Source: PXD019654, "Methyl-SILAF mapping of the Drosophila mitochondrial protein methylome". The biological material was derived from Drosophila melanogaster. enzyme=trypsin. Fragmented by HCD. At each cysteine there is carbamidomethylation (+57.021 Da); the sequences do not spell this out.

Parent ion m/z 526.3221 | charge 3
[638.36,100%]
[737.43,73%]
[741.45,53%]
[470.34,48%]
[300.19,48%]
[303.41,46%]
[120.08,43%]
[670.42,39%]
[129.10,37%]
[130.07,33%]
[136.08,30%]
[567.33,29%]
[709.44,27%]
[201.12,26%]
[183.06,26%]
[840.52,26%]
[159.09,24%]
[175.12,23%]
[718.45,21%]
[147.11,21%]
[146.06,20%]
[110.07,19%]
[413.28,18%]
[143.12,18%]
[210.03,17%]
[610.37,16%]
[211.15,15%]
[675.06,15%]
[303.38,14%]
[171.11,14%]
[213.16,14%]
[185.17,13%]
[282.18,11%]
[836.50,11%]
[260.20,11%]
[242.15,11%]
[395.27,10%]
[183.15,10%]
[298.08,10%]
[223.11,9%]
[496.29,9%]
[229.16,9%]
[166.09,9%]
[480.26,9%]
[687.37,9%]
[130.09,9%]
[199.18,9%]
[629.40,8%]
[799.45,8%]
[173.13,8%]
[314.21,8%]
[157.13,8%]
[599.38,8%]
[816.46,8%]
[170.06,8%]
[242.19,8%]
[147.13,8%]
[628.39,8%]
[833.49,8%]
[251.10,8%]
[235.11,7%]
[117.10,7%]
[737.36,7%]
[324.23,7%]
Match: REPLAAVVAAEPLLK
ID confidence: 99%
Calculated monoisotopic mass: 1575.9348 Da
Mass error: +6.1 ppm
Bond coverage: 10 of 14
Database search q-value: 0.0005
Species: Drosophila melanogaster
Labelled peaks: y1 = 147.11, y2 = 260.20, y4 = 470.34, y5 = 599.38, y5++ = 300.19, y6 = 670.42, y7 = 741.45, y8 = 840.52, b4 = 496.29, b5 = 567.33, b6 = 638.36, b7 = 737.43, b8 = 836.50, y1-H2O = 129.10, y1-NH3 = 130.09, y2-H2O = 242.19, a6 = 610.37, a7 = 709.44, int AAV = 242.15, int PLA = 282.18, int PLL = 324.23